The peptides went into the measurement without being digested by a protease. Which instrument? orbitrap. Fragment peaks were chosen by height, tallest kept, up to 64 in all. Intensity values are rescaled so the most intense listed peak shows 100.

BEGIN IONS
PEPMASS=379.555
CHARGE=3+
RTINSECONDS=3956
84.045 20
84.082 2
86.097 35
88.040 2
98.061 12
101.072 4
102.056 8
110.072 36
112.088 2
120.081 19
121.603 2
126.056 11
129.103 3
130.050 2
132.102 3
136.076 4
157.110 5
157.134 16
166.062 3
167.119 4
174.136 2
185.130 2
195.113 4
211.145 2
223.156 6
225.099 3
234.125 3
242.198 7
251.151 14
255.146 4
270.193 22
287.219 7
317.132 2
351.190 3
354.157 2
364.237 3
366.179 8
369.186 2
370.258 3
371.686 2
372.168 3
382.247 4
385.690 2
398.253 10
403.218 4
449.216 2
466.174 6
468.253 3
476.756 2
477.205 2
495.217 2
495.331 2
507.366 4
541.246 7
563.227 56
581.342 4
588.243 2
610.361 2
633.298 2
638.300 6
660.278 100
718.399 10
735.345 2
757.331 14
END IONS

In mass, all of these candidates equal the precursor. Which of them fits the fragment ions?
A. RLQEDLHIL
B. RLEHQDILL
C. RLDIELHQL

It's A: RLQEDLHIL.

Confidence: 0.99
Peak assignments: {"110.072": "imm. H", "86.097": "imm. L/I", "270.193": "b2", "84.045": "imm. E-H2O", "398.253": "b3", "366.179": "DLH internal", "102.056": "imm. E", "242.198": "a2", "101.072": "imm. Q", "255.146": "b4-H2O²⁺", "382.247": "y3", "370.258": "a3", "364.237": "y3-H2O", "132.102": "y1", "88.040": "imm. D", "112.088": "imm. R-NH3", "610.361": "y5", "495.331": "y4"}